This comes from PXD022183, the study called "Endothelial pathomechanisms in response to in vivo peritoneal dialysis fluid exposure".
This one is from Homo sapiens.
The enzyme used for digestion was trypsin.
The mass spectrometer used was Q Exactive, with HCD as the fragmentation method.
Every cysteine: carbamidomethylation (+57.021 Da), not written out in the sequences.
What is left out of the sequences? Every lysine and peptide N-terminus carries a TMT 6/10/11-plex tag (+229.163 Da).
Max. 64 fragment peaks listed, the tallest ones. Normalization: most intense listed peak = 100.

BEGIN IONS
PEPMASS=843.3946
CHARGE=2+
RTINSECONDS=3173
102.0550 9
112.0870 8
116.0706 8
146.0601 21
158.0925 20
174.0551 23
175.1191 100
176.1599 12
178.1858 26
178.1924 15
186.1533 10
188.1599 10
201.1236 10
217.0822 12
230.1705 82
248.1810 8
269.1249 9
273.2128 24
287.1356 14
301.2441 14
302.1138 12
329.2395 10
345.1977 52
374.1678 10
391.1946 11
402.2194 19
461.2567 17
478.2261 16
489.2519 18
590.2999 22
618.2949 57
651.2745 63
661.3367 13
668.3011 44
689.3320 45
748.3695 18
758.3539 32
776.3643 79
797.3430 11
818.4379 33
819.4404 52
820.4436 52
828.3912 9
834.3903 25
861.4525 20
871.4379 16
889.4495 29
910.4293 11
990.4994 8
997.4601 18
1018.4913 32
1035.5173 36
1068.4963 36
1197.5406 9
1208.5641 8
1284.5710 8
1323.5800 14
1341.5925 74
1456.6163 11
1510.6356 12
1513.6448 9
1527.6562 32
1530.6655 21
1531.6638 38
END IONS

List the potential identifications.
DGSEASLEW(kyn)SSER
Match confidence: 0.90

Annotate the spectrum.
| m/z | ion |
|---|---|
| 102.06 | E immonium |
| 112.09 | R-NH3 immonium |
| 158.09 | y1-NH3 |
| 175.12 | y1 |
| 201.12 | internal SL |
| 217.08 | internal SE |
| 230.17 | intact tag |
| 287.14 | y2-NH3 |
| 345.20 | b1 |
| 374.17 | y3-NH3 |
| 391.19 | y3 |
| 402.22 | b2 |
| 461.26 | a3 |
| 478.23 | y4 |
| 489.25 | b3 |
| 590.30 | a4 |
| 618.29 | b4 |
| 651.27 | y5-NH3 |
| 661.34 | a5 |
| 668.30 | y5 |
| 689.33 | b5 |
| 748.37 | a6 |
| 758.35 | b6-H2O |
| 776.36 | b6 |
| 797.34 | y6 |
| 834.39 | prec-H2O++ |
| 861.45 | a7 |
| 871.44 | b7-H2O |
| 889.45 | b7 |
| 910.43 | y7 |
| 990.50 | a8 |
| 997.46 | y8 |
| 1018.49 | b8 |
| 1068.50 | y9 |
| 1197.54 | y10 |
| 1208.56 | b9 |
| 1284.57 | y11 |
| 1323.58 | y12-H2O |
| 1341.59 | y12 |